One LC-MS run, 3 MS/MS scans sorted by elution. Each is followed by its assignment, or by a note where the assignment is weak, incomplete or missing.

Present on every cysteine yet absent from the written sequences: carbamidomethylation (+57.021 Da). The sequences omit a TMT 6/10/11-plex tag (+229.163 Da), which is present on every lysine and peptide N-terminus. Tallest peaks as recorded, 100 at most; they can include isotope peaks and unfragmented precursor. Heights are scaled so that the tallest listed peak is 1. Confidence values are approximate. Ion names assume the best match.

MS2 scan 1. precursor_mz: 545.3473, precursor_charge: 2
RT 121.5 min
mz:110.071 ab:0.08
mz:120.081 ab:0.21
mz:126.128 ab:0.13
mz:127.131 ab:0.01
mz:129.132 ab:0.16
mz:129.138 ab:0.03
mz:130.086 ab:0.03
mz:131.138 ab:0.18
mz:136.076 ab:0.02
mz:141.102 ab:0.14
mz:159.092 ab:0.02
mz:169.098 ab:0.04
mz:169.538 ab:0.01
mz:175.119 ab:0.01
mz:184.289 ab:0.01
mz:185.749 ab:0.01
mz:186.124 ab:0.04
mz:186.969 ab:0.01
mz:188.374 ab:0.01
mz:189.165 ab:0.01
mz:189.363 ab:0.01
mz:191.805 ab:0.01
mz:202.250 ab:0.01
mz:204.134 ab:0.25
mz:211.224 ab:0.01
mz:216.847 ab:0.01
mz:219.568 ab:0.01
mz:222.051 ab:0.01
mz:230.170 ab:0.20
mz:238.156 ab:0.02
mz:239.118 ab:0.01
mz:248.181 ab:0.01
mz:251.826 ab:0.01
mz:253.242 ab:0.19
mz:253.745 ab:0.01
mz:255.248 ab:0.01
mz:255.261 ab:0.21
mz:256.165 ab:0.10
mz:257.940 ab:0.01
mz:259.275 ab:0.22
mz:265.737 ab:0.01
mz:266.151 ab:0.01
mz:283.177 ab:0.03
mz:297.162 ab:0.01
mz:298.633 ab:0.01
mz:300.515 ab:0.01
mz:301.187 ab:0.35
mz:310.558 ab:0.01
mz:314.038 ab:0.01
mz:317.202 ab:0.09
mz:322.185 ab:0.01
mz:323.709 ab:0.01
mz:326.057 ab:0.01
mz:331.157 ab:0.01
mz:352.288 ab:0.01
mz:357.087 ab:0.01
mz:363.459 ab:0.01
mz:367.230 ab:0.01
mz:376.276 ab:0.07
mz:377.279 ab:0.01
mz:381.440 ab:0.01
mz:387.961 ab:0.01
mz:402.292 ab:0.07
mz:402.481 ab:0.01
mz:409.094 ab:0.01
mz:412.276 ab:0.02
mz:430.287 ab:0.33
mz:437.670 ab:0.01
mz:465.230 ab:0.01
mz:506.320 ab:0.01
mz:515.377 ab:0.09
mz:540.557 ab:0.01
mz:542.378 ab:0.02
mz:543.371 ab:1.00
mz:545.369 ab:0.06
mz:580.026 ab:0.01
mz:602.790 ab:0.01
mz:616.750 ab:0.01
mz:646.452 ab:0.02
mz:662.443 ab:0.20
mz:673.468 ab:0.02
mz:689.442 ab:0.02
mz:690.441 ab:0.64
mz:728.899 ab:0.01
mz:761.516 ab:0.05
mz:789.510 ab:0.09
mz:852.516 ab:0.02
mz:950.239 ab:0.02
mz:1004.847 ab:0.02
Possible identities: no peptide assigned
Precursor neutral mass: 1088.680 Da

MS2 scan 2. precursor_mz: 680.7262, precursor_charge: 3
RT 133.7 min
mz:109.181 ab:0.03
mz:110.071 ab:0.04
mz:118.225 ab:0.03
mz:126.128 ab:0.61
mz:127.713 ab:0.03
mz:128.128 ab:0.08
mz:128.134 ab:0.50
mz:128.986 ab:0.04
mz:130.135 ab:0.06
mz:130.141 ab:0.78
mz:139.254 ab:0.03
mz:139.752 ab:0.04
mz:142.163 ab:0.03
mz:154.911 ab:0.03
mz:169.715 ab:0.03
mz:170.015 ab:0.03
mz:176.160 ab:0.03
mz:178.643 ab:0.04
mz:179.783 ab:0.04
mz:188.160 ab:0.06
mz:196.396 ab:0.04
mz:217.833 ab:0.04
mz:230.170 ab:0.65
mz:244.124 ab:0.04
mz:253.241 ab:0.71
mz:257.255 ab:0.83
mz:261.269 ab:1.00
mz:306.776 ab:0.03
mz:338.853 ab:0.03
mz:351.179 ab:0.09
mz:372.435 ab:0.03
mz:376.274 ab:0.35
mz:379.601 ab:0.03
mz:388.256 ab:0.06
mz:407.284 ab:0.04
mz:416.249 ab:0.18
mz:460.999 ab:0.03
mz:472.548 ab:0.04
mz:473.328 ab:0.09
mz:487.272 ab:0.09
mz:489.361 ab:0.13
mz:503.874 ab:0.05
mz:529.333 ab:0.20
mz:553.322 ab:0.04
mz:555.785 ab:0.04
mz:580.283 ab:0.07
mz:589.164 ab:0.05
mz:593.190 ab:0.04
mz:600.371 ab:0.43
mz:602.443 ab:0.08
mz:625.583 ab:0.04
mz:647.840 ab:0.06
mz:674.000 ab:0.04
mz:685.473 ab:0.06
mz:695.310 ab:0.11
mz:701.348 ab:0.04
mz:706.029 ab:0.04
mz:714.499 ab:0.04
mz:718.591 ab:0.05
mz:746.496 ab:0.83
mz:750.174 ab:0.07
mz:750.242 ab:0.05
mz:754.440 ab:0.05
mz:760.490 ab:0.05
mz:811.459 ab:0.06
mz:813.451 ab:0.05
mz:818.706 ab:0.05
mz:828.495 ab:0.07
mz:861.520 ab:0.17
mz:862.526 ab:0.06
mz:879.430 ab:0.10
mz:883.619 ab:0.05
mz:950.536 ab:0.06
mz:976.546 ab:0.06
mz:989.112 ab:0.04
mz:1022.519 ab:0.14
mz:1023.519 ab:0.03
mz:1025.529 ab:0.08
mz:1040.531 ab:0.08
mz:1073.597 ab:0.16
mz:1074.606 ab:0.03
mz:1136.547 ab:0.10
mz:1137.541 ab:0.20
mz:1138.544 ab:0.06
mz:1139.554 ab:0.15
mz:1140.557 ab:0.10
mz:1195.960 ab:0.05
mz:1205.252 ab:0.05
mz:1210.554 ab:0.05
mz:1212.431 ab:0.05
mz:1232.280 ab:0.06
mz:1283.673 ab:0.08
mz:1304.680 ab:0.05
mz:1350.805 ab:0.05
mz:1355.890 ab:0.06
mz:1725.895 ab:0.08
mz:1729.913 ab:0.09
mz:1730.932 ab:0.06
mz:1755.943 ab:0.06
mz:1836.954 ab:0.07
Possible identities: no confident match
Precursor neutral mass: 2039.157 Da

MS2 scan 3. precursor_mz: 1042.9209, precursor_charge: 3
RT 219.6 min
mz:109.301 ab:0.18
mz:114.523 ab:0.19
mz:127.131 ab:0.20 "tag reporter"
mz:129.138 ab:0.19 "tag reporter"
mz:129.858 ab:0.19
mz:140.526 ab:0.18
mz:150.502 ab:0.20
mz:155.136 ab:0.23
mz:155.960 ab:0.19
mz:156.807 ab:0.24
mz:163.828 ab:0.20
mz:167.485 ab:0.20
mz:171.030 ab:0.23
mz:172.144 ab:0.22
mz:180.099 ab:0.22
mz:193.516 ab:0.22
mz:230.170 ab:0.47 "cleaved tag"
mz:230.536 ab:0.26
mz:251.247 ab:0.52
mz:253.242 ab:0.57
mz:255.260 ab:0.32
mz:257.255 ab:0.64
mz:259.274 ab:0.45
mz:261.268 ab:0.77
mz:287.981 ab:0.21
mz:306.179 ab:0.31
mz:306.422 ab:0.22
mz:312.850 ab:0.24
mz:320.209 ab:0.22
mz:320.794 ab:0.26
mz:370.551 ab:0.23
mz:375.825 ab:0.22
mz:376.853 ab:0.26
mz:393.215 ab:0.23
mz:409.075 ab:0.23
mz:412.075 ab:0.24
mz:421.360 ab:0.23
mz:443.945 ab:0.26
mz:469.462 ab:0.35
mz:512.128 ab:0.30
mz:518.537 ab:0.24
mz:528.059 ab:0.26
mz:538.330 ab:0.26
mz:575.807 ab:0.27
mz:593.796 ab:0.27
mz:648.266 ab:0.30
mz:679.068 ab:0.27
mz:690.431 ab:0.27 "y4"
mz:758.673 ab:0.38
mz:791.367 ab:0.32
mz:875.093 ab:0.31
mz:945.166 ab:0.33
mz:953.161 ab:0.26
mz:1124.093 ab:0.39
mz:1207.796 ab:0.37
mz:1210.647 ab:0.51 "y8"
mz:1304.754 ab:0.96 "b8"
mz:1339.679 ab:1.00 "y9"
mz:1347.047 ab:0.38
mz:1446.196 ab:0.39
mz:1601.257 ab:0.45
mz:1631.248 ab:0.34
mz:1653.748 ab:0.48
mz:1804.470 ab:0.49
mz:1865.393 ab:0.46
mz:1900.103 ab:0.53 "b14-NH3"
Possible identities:
* KVGIAFDDVLASLEFVNCQSVK: 60%
Precursor neutral mass: 3125.741 Da

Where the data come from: Sample origin: Mytilus galloprovincialis. The sample: run type: fraction series; material: gills; mixed conditions: control, solvent control (acetone) and TDCPP 10 µg/L at 7 and 28 days; extract: high pH reversed-phase peptide fraction; fraction: fraction 7. The protease here was trypsin. Acquisition instrument: LTQ Orbitrap Elite.